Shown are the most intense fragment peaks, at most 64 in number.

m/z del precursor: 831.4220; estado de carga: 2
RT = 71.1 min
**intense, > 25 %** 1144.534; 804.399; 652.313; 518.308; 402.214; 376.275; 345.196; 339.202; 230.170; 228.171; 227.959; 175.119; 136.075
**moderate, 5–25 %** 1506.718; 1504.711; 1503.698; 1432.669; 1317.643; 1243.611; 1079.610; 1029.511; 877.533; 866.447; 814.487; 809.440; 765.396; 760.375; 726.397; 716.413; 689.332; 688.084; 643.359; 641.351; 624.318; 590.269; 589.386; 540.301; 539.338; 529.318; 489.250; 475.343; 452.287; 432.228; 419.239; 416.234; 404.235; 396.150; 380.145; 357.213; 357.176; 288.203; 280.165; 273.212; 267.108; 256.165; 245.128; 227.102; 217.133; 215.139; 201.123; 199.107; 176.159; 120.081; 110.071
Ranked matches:
* [TMT6plex]-DSGYLTYDVPFR (0.99)
Modifications: a TMT 6/10/11-plex tag on the N-terminus
Molecular formula: C74[13C]4H113N16[15N]O23
Calculated mass: 1660.8300 Da
Mass error: -0.3 ppm
Backbone bonds with an ion: 10 of 11
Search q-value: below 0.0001
Source protein: Small ribosomal subunit protein mS40 (mRpS18B, Q9VIN9)
Position in protein: 177-188
Organism: Drosophila melanogaster
Residues the ladder does not order: P10-F11
Assigned peaks:
120.08  Imm-F
136.08  Imm-Y
175.12  y1
230.17  whole tag
345.20  b1
380.15  int. TYD
402.21  y3-NH3
404.24  a2
419.24  y3
432.23  b2
489.25  b3
518.31  y4
624.32  a4
652.31  b4
765.40  b5
866.45  b6
1029.51  b7
1144.53  b8
1243.61  b9
1317.64  y11

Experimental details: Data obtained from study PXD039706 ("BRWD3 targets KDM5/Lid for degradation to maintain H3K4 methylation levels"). The sample derives from Drosophila melanogaster. Sample details: material: embryos; time: 18-24 h after egg laying; extract: anti-HA immunoprecipitation; mixed conditions: BRWD3-HA IP and Oregon-R control IP, 3 replicates each. The peptides come from proteins digested with trypsin. Note that the data were acquired on Orbitrap Fusion with HCD fragmentation.